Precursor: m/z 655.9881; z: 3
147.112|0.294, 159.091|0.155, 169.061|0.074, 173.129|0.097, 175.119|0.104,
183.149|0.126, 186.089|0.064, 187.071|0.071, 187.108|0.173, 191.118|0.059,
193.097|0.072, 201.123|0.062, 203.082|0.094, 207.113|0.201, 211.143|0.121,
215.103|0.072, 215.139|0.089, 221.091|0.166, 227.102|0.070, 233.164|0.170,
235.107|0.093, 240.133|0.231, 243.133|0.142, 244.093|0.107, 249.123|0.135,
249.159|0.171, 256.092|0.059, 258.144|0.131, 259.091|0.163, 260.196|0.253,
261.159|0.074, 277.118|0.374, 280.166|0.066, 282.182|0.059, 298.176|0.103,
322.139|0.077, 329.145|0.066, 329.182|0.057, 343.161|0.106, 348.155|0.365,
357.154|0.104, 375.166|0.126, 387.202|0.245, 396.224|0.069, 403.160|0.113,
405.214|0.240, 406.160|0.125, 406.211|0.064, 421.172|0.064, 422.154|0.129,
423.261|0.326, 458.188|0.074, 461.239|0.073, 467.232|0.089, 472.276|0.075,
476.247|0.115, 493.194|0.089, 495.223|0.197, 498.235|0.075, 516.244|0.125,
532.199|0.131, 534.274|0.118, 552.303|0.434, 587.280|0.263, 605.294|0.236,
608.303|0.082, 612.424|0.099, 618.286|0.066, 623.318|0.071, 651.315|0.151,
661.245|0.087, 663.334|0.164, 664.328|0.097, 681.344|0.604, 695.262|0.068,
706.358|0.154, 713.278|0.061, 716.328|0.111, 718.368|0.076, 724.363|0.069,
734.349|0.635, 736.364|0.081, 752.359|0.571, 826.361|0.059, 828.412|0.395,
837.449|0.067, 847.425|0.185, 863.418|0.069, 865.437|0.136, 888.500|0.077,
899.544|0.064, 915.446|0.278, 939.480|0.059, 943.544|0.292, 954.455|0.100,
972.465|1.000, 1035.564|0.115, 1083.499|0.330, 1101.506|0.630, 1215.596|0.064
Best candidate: EKFEAFIEGSFEEYLK, confident
PTMs: none
Monoisotopic mass: 1964.9408 Da
Bonds covered: 13 of 15
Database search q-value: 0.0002
Precursor neutral mass: 1964.942 Da
Stretches of unproven order: E1-K2, E4-A5
Peaks accounted for:
y1	147.11
int(EG-H2O)	169.06
int(EG)	187.07
int(SF-CO)	207.11
int(IE-CO)	215.14
int(FI-CO)	233.16
int(SF)	235.11
b2-H2O	240.13
int(IE)	243.13
int(FE-CO)	249.12
b2	258.14
int(EE)	259.09
y2	260.20
int(FI)	261.16
int(FE)	277.12
int(FEA)	348.16
b3-H2O	387.20
b3	405.21
int(FEE)	406.16
int(EGSF)	421.17
int(EEY)	422.15
y3	423.26
int(EAFI)	461.24
int(KFEA)	476.25
int(SFEE)	493.19
int(FEAF)	495.22
b4-H2O	516.24
y4	552.30
b5-H2O	587.28
b5	605.29
y5-H2O	663.33
y5	681.34
a6	724.36
b6-H2O	734.35
b6	752.36
y6	828.41
a7	837.45
b7-H2O	847.43
b7	865.44
y7	915.45
y8-H2O	954.46
y8	972.47
y9-H2O	1083.50
y9	1101.51

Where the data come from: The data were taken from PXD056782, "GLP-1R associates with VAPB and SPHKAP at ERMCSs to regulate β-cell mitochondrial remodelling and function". The sample derives from Rattus norvegicus. The sample: material: beta cell line (insulinoma cells); extract: anti-FLAG co-immunoprecipitate, on-bead tryptic digest. enzyme=trypsin. Acquisition: HCD on Q Exactive.